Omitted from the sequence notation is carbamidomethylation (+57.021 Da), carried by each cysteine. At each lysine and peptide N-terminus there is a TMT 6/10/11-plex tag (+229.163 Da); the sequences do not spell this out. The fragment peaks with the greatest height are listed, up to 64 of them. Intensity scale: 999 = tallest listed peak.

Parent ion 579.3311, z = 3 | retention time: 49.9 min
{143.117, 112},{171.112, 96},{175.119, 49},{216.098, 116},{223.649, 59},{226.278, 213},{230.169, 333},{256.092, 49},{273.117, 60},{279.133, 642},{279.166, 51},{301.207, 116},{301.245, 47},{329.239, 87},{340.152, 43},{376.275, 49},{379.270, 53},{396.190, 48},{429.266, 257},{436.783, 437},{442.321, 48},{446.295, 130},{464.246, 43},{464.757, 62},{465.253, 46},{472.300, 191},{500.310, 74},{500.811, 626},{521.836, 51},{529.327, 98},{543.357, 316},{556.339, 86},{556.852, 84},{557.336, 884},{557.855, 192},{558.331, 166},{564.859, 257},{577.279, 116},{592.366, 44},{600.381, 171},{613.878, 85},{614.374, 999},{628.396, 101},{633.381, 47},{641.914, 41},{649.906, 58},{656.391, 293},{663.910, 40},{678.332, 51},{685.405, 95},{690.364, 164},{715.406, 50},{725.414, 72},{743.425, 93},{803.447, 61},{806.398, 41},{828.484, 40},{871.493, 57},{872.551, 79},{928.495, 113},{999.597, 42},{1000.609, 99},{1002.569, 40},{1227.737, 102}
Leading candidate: KAVDAGLNVMPY (99%)
PTMs: only the fixed ones; Formula: C73[13C]8H132N16[15N]2O21S; Calculated monoisotopic mass: 1734.9744 Da; Mass error: -1.7 ppm; Explained intensity: 38%; Backbone bonds with an ion: 7 of 11; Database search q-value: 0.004; Organism: Homo sapiens; Observed mass: 1734.971 Da; Peptide ends: one end was not made by the enzyme; Residues whose order the peaks leave open: K1-V3, L7-N8, P11-Y12
Annotation: 230.169 -> whole tag; 279.133 -> y2; 379.270 -> b3²⁺; 436.783 -> b4²⁺; 472.300 -> b5²⁺; 500.811 -> b6²⁺; 614.374 -> b8²⁺; 663.910 -> b9²⁺; 872.551 -> b4; 1000.609 -> b6; 1227.737 -> b8

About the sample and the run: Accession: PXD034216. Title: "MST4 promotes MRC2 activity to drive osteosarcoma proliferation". Organism(s): Homo sapiens. Sample details: strain: SaOS-2; material: osteosarcoma cells; tmt mix: MST4 overexpression and empty vector control, three replicates each. The digest was prepared with trypsin. Spectra were acquired by HCD fragmentation; the instrument was Orbitrap Fusion.